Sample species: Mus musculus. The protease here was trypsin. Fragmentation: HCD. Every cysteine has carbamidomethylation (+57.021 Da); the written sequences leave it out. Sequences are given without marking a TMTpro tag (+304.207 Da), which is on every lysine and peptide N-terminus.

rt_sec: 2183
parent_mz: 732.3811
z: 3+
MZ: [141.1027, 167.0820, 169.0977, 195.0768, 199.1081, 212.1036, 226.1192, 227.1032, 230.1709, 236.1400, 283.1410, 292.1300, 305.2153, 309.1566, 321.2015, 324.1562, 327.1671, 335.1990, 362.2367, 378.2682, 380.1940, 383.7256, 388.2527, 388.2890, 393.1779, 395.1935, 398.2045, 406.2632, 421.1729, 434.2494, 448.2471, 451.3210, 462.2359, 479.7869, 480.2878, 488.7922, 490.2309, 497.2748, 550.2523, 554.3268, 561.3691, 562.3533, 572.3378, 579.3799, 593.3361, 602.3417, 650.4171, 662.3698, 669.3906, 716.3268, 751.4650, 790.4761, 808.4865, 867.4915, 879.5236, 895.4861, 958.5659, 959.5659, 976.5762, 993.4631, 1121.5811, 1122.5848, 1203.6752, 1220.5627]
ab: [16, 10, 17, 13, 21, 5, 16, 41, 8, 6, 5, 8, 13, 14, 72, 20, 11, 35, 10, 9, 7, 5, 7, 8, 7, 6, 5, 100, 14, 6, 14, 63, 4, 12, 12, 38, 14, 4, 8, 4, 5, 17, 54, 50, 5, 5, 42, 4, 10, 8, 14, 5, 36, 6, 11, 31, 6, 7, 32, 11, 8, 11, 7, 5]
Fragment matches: 451.3210 y1 +K; 579.3799 y2 +Q; 650.4171 y3 +A; 751.4650 y4 +T; 808.4865 y5 +G; 879.5236 y6 +A; 976.5762 y7 +P; 488.7922 y7++; 406.2632 b1 +T; 993.4631 b6; 561.3691 y2-H2O; 562.3533 y2-NH3; 790.4761 y5-H2O; 958.5659 y7-H2O; 479.7869 y7-H2O++; 572.3378 b3-H3PO4; 669.3906 b4-H3PO4; 895.4861 b6-H3PO4; 1121.5811 b8-H3PO4; 378.2682 a1; 141.1027 internal-PA-CO; 169.0977 internal-PA; 199.1081 internal-PE-CO; 226.1192 internal-PAG; 227.1032 internal-PE; 324.1562 internal-PPE; 327.1671 internal-PAGT; 395.1935 internal-PEPA; 398.2045 internal-PAGTA; 550.2523 internal-PPEPE; 305.2153 tag ion; 480.2878 y7-H2O++ 13C; 959.5659 y7-H2O 13C; 1122.5848 b8-H3PO4 13C
Assignment: TPS[+79.9663]PPEPEPAGTAQK - 99%
Theoretical neutral mass: 2194.1168 Da
Intensity explained: 70%
Backbone bonds with an ion: 9 of 14
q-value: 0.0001
From protein: Breast carcinoma-amplified sequence 1 homolog (Bcas1, Q80YN3)
Protein positions: 523-537
Observed mass: 2194.121 Da
Stretches of unproven order: P2-E6, P7-E8